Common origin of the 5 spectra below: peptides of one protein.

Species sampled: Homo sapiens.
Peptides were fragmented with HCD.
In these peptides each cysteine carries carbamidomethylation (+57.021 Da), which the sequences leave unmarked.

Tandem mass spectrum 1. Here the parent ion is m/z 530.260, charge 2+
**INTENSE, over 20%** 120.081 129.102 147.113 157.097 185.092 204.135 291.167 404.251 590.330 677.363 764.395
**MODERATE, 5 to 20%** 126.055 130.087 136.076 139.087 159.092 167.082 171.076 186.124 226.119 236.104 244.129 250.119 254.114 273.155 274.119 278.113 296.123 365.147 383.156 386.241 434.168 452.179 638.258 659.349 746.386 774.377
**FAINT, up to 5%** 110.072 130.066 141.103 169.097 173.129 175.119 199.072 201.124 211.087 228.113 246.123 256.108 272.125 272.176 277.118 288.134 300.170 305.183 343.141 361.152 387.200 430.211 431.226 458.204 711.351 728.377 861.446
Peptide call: (-17.03)-QSPSSWLSGK - 99%
Fragment ions: 147.113 (y1) | 204.135 (y2) | 291.167 (y3) | 404.251 (y4) | 590.330 (y5) | 677.363 (y6) | 764.395 (y7) | 861.446 (y8) | 431.226 (y8²⁺) | 199.072 (b2) | 296.123 (b3) | 383.156 (b4) | 129.102 (y1-H2O) | 130.087 (y1-NH3) | 186.124 (y2-H2O) | 273.155 (y3-H2O) | 386.241 (y4-H2O) | 659.349 (y6-H2O) | 746.386 (y7-H2O) | 278.113 (b3-H2O) | 365.147 (b4-H2O) | 452.179 (b5-H2O) | 638.258 (b6-H2O) | 171.076 (a2) | 157.097 (int. SP-CO) | 167.082 (int. SP-H2O) | 173.129 (int. LS-CO) | 185.092 (int. SP) | 201.124 (int. LS) | 246.123 (int. SW-CO) | 254.114 (int. SPS-H2O) | 256.108 (int. SW-H2O) | 272.125 (int. SPS) | 272.176 (int. WL-CO) | 274.119 (int. SW) | 300.170 (int. WL) | 343.141 (int. SSW-H2O) | 361.152 (int. SSW) | 387.200 (int. SWL) | 458.204 (int. PSSW) | 159.092 (Imm-W)

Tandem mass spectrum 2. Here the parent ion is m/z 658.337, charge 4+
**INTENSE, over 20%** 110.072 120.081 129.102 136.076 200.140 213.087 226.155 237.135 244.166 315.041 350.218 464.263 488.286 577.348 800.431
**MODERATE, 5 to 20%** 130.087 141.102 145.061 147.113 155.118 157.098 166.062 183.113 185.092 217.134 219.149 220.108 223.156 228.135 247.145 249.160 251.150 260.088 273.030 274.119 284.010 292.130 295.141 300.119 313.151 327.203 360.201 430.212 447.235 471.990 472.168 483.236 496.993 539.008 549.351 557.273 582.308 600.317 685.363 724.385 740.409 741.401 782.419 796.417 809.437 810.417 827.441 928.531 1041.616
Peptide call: NLVHIYSPDSGDGSFLKPSQPFPK - 99%
Fragment ions: 147.113 (y1) | 244.166 (y2) | 488.286 (y4) | 800.431 (y7) | 928.531 (y8) | 1041.616 (y9) | 724.385 (y13²⁺) | 796.417 (y15²⁺) | 228.135 (b2) | 327.203 (b3) | 464.263 (b4) | 577.348 (b5) | 740.409 (b6) | 827.441 (b7) | 129.102 (y1-H2O) | 130.087 (y1-NH3) | 226.155 (y2-H2O) | 685.363 (y6-H2O) | 782.419 (y7-H2O) | 447.235 (b4-NH3) | 809.437 (b7-H2O) | 810.417 (b7-NH3) | 200.140 (a2) | 549.351 (a5) | 145.061 (int. SG) | 157.098 (int. SP-CO) | 185.092 (int. SP) | 213.087 (int. PD) | 223.156 (int. HI-CO) | 237.135 (int. VH) | 251.150 (int. HI) | 260.088 (int. DSG) | 274.119 (int. GSF-H2O) | 292.130 (int. GSF) | 295.141 (int. PSQ-H2O) | 300.119 (int. SPD) | 313.151 (int. PSQ) | 350.218 (int. LVH) | 472.168 (int. PDSGD) | 557.273 (int. PSQPF) | 110.072 (Imm-H) | 120.081 (Imm-F) | 136.076 (Imm-Y)

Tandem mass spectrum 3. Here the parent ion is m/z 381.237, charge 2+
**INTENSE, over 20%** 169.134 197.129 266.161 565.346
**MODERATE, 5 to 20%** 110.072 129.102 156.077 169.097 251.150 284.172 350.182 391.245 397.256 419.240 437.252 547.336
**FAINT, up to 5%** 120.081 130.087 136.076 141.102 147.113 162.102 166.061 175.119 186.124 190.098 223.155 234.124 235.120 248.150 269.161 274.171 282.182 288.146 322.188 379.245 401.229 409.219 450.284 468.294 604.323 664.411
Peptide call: PVPAIHK - 99%
Fragment ions: 147.113 (y1) | 284.172 (y2) | 397.256 (y3) | 468.294 (y4) | 565.346 (y5) | 664.411 (y6) | 197.129 (b2) | 129.102 (y1-H2O) | 130.087 (y1-NH3) | 266.161 (y2-H2O) | 379.245 (y3-H2O) | 450.284 (y4-H2O) | 169.134 (a2) | 141.102 (int. PA-CO) | 169.097 (int. PA) | 223.155 (int. IH-CO) | 251.150 (int. IH) | 282.182 (int. PAI) | 322.188 (int. AIH) | 419.240 (int. PAIH) | 110.072 (Imm-H)

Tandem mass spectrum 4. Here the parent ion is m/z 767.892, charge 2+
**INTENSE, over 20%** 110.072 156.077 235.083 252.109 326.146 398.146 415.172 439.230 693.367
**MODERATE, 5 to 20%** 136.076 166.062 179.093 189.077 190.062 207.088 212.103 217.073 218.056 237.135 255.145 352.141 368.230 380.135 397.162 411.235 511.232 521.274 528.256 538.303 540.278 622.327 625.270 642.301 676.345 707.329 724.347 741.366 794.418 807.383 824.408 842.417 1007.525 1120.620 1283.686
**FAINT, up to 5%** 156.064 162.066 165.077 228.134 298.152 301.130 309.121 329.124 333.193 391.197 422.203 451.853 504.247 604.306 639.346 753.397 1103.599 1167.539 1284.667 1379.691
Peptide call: NHYLNVTPNNLVH - 99%
Fragment ions: 156.077 (y1) | 255.145 (y2) | 368.230 (y3) | 693.367 (y6) | 794.418 (y7) | 1007.525 (y9) | 1120.620 (y10) | 1283.686 (y11) | 252.109 (b2) | 415.172 (b3) | 528.256 (b4) | 642.301 (b5) | 741.366 (b6) | 842.417 (b7) | 1379.691 (b12) | 237.135 (y2-H2O) | 676.345 (y6-NH3) | 1103.599 (y10-NH3) | 235.083 (b2-NH3) | 397.162 (b3-H2O) | 398.146 (b3-NH3) | 511.232 (b4-NH3) | 625.270 (b5-NH3) | 724.347 (b6-NH3) | 824.408 (b7-H2O) | 212.103 (int. PN) | 228.134 (int. LN) | 301.130 (int. HY) | 326.146 (int. PNN) | 391.197 (int. YLN) | 439.230 (int. PNNL) | 538.303 (int. PNNLV) | 110.072 (Imm-H) | 136.076 (Imm-Y)

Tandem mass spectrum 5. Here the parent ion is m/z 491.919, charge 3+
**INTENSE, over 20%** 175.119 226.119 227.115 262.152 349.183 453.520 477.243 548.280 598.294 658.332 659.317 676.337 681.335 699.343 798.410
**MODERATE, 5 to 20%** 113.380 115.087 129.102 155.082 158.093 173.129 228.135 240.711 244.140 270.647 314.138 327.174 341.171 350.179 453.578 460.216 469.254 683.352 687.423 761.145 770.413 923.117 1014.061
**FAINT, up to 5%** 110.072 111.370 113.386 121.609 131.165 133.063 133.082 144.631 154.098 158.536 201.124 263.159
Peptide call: SRPQETVQAQSSR - 99%
Fragment ions: 175.119 (y1) | 262.152 (y2) | 349.183 (y3) | 477.243 (y4) | 548.280 (y5) | 676.337 (y6) | 244.140 (b2) | 469.254 (b4) | 598.294 (b5) | 699.343 (b6) | 350.179 (b6²⁺) | 798.410 (b7) | 158.093 (y1-NH3) | 460.216 (y4-NH3) | 658.332 (y6-H2O) | 659.317 (y6-NH3) | 227.115 (b2-NH3) | 681.335 (b6-H2O) | 341.171 (b6-H2O²⁺) | 770.413 (a7) | 173.129 (int. TV-CO) | 201.124 (int. TV) | 226.119 (int. PQ) | 228.135 (int. VQ)

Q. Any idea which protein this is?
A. Homologous recombination OB-fold protein (HROB, Q8N3J3).

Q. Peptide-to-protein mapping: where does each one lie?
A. SRPQETVQAQSSR (47-59), PVPAIHK (213-219), QSPSSWLSGK (302-311), NHYLNVTPNNLVH (559-571), NLVHIYSPDSGDGSFLKPSQPFPK (568-591).

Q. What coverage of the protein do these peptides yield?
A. In residues: 63 of 647, or 10%.